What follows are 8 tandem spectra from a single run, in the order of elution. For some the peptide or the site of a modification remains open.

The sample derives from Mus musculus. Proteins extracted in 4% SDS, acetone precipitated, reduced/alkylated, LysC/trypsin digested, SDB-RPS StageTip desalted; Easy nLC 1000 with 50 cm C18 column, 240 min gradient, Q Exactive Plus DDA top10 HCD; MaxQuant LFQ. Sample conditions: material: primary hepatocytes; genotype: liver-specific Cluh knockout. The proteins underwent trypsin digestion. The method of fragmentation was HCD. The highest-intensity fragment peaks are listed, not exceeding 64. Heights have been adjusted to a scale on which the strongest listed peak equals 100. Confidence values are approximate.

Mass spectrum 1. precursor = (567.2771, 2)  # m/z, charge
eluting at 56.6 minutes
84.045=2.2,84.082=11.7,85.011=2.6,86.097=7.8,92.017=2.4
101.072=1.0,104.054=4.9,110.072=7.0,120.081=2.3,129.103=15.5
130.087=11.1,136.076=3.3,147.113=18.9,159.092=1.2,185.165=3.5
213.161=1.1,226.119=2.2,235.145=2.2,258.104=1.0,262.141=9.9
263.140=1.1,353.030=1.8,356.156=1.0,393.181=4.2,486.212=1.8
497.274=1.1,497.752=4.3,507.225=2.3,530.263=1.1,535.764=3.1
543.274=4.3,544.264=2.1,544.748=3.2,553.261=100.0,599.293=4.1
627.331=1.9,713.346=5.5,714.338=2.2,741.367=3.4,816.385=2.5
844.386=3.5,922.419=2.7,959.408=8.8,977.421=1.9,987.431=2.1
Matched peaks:
- y1 +K, 147.113
- y2 +D, 262.141
- y3 +M, 393.181
- y4 +N, 507.225
- b5, 627.331
- b6 +N, 741.367
- y1-H2O, 129.103
- y1-NH3, 130.087
- immonium K-NH3, 84.082
- immonium L/I, 86.097
- immonium M, 104.054
Best hit: M[+15.9949]RD[-18.0106]ILNMDK
Reliability: very likely
Measured neutral mass: 1132.540 Da

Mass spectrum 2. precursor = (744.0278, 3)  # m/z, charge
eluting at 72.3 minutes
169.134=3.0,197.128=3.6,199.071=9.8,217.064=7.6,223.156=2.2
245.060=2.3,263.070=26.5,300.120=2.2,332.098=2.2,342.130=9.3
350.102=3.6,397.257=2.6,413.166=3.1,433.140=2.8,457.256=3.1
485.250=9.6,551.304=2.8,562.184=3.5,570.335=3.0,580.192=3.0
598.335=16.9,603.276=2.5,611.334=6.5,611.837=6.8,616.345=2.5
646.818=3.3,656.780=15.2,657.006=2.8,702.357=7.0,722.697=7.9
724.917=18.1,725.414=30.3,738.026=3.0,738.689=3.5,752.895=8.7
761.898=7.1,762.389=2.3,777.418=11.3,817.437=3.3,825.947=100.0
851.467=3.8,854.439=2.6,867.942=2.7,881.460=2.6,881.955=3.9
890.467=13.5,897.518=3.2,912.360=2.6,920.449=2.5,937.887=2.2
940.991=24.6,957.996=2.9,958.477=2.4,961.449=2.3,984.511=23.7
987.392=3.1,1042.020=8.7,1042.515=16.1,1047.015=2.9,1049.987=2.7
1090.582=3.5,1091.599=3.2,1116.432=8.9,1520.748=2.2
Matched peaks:
- y12++, 777.418
- y13++ +P, 825.947
- y14++ +E, 890.467
- y15++ +T, 940.991
- y16++ +S, 984.511
- y17++ +D, 1042.020
- b2 +M[+15.9949]D, 263.070
- b3 +S, 350.102
- b5 +TE, 580.192
- y13-NH3++, 817.437
- y14-H2O++, 881.460
- y14-NH3++, 881.955
- b2-CH4SO, 199.071
- b2-H2O, 245.060
- b4-H2O, 433.140
- b5-H2O, 562.184
- precursor-CH4SO+++, 722.697
- precursor-H2O+++, 738.026
- y17++ 13C, 1042.515
Best hit: M[+15.9949]DSTEPPYSQK[+14.0157]RYEEIVK
Reliability: long shot
Other possibilities: M[+15.9949]DSTEPPYSQKR[+14.0157]YEEIVK - long shot
Too few site-determining ions to place the modification firmly.
Measured neutral mass: 2229.062 Da

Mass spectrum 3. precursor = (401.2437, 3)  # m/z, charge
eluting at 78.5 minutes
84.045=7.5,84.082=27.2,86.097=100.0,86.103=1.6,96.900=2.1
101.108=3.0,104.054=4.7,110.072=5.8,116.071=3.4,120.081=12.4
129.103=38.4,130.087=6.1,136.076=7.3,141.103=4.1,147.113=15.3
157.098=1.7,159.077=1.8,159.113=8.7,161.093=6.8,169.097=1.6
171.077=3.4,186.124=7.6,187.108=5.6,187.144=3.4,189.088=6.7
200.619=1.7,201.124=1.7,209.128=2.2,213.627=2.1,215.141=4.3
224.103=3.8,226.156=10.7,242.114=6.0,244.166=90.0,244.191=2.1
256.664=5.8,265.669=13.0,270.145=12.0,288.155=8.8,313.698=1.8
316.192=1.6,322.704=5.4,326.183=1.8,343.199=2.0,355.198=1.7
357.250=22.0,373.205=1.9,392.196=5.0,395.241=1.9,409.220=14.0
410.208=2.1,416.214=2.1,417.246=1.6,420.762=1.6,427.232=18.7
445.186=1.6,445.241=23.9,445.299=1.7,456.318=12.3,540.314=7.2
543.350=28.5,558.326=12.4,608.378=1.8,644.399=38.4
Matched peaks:
- y1 +K, 147.113
- y2 +P, 244.166
- y3 +L, 357.250
- y4 +V, 456.318
- y5 +S, 543.350
- y6 +T, 644.399
- y6++, 322.704
- b2 +GK, 186.124
- b5 +GTT, 445.241
- b6 +I, 558.326
- y1-H2O, 129.103
- y1-NH3, 130.087
- y2-H2O, 226.156
- y6-H2O++, 313.698
- y8-H2O++, 420.762
- b2-NH3, 169.097
- b4-H2O, 326.183
- b5-H2O, 427.232
- b6-H2O, 540.314
- a5, 417.246
- precursor-H2O+++, 395.241
- int GT, 159.077
- int SV-CO, 159.113
- int TS-CO, 161.093
- int TS-H2O, 171.077
- int SV, 187.108
- int TI-CO, 187.144
- int TS, 189.088
- int TI, 215.141
- int TSV-H2O, 270.145
- int TSV, 288.155
- immonium K-NH3, 84.082
- immonium L/I, 86.097
- immonium K, 101.108
Best hit: GKGTTITSVLPK
Reliability: near certain
Measured neutral mass: 1200.709 Da

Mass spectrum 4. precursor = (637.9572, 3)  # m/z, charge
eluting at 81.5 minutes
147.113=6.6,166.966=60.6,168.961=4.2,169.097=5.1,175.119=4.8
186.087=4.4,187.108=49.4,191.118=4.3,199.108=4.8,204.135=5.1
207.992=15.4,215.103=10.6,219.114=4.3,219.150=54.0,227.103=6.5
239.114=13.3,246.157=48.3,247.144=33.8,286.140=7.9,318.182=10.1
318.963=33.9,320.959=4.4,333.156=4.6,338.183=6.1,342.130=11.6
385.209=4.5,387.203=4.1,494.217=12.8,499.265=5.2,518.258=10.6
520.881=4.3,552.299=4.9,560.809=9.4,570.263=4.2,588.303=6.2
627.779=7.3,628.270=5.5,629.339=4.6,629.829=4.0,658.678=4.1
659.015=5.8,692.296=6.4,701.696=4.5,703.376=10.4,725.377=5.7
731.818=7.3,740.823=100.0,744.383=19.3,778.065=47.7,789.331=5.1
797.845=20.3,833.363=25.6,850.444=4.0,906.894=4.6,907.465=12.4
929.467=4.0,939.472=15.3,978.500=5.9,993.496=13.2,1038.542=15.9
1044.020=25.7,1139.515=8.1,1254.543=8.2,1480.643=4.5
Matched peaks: -
Best hit: no reliable match
Measured neutral mass: 1910.850 Da

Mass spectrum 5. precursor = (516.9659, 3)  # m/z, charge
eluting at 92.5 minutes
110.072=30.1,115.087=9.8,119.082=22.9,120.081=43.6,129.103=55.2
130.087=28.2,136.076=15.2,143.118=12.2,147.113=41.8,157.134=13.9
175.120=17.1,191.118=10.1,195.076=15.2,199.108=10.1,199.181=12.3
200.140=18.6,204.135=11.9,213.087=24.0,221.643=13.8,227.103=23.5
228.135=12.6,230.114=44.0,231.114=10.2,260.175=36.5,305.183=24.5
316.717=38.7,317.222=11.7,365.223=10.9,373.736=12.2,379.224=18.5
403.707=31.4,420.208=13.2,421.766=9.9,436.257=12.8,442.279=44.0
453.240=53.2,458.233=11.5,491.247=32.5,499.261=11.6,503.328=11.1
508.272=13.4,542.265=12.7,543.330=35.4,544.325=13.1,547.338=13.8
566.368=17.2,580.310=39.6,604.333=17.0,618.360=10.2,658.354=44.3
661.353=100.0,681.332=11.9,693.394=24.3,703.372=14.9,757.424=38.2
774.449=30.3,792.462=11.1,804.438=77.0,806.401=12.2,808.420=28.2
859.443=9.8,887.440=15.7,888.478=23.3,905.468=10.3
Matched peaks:
- y1 +R, 175.120
- y4 +PLG, 442.279
- y4++, 221.643
- y5 +T, 543.330
- y6 +D, 658.354
- y7 +V, 757.424
- b5, 566.368
- b7 +PE, 792.462
- b7-H2O, 774.449
Best hit: PKVIQPEVDTPLGR
Reliability: very likely
Measured neutral mass: 1547.876 Da

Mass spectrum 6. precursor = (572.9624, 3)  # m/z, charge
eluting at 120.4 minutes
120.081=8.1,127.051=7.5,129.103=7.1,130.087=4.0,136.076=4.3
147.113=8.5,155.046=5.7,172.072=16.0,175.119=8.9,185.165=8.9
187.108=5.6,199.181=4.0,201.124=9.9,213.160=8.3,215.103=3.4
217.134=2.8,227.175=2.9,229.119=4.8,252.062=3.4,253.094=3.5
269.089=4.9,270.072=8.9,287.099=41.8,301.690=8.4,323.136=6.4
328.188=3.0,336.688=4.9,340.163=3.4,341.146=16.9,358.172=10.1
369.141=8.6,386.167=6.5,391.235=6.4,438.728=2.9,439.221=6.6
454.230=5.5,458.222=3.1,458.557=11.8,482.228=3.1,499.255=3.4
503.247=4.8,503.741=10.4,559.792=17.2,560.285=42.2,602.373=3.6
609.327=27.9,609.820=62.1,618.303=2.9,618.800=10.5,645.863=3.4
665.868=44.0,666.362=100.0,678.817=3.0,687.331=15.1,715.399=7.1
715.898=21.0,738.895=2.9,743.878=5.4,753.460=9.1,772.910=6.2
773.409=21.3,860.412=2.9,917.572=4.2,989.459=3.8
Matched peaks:
- y1 +R, 175.119
- y5, 602.373
- y5++, 301.690
- y7++ +C[+57.0215]N[+0.9840], 439.221
- y8++ +E, 503.741
- y9++ +I, 560.285
- y10++ +V, 609.820
- y11++ +L, 666.362
- y12++ +V, 715.898
- y13++ +D, 773.409
- b2 +GN, 172.072
- b3 +D, 287.099
- b4 +V, 386.167
- b5 +L, 499.255
- y7-NH3, 860.412
- y8-NH3, 989.459
- b2-NH3, 155.046
- b3-H2O, 269.089
- b3-NH3, 270.072
- b4-NH3, 369.141
- b5-NH3, 482.228
- a4, 358.172
- int VL-CO, 185.165
- int DV-CO, 187.108
- int N[+0.9840]L-CO, 201.124
- int VL, 213.160
- int DV, 215.103
- int N[+0.9840]L, 229.119
- int DVL, 328.188
Best hit: GNDVLVIEC[+57.0215]N[+0.9840]LRASR
Reliability: near certain
Measured neutral mass: 1715.865 Da

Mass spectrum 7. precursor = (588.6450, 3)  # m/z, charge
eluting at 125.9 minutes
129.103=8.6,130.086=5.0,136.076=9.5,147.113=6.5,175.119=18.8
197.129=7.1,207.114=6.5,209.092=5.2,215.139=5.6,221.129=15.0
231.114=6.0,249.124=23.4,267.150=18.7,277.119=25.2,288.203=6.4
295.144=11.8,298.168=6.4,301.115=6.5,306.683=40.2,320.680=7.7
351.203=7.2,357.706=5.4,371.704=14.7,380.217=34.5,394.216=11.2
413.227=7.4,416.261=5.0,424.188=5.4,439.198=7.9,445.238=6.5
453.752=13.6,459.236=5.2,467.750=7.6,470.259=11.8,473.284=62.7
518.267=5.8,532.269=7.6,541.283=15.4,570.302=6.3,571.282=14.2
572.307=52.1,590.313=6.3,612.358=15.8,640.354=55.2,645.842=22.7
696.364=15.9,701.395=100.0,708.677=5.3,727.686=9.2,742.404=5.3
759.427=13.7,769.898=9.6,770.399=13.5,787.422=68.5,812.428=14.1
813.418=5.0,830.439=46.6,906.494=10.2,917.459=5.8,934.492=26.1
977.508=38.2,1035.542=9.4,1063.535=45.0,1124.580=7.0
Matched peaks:
- y1 +R, 175.119
- y2 +L, 288.203
- y3 +Q, 416.261
- y4 +G, 473.284
- y6 +LN[+0.9840], 701.395
- y6++, 351.203
- y7 +E, 830.439
- y8 +F, 977.508
- y9 +F, 1124.580
- b4, 413.227
- b4++, 207.114
- b5 +Q, 541.283
- b6 +V, 640.354
- b6++, 320.680
- b7 +F, 787.422
- b7++, 394.216
- b8 +F, 934.492
- b8++, 467.750
- b9 +E, 1063.535
- b9++, 532.269
- y5-NH3, 571.282
- y7-H2O, 812.428
- y7-NH3, 813.418
- b7-NH3, 770.399
- b8-NH3, 917.459
- b8-NH3++, 459.236
- a6, 612.358
- a7, 759.427
- a8, 906.494
- a9, 1035.542
- int FE-CO, 249.124
- int FF-CO, 267.150
- int FE, 277.119
- int FF, 295.144
- int N[+0.9840]GQ, 301.115
- int FFE, 424.188
Best hit: AGQRQVFFELN[+0.9840]GQLR
Reliability: near certain
Measured neutral mass: 1762.913 Da

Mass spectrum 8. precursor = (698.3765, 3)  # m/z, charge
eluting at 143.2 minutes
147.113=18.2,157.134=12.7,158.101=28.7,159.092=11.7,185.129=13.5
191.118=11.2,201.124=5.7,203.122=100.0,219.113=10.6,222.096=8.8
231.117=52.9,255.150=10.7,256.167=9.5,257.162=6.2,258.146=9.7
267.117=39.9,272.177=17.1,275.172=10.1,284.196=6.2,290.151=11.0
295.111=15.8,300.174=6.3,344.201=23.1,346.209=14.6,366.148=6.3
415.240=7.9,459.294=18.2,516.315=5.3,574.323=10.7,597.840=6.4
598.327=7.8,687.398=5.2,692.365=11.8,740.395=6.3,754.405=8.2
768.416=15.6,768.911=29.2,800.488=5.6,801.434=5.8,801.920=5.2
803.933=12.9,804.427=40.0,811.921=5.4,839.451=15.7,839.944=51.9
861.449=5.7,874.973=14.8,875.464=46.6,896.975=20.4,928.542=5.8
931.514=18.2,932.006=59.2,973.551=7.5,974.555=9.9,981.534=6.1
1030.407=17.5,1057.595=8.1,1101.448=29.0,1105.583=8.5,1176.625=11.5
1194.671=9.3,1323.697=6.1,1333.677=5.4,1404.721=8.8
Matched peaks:
- y1 +K, 147.113
- y2 +Q, 275.172
- y3 +A, 346.209
- y4 +L, 459.294
- y5 +D, 574.323
- y6 +L, 687.398
- y7 +L, 800.488
- y8 +Q, 928.542
- y9 +Q[+0.9840], 1057.595
- y11 +EH, 1323.697
- y13++ +GV, 740.395
- y14++ +G, 768.911
- y15++ +A, 804.427
- y16++ +A, 839.944
- y17++ +A, 875.464
- y18++ +L, 932.006
- y19++ +V, 981.534
- b2 +MV, 231.117
- b3 +L, 344.201
- b4 +A, 415.240
- y2-H2O, 257.162
- y2-NH3, 258.146
- a2, 203.122
- precursor-H2O+++, 692.365
- int LA-CO, 157.134
- int LA, 185.129
- int LAA, 256.167
- int VLA, 284.196
Best hit: MVLAAAGGVEHQ[+0.9840]QLLDLAQK
Reliability: very likely
Other possibilities: MVLAAAGGVEHQQ[+0.9840]LLDLAQK - long shot
Too few site-determining ions to place the modification firmly.
Measured neutral mass: 2092.108 Da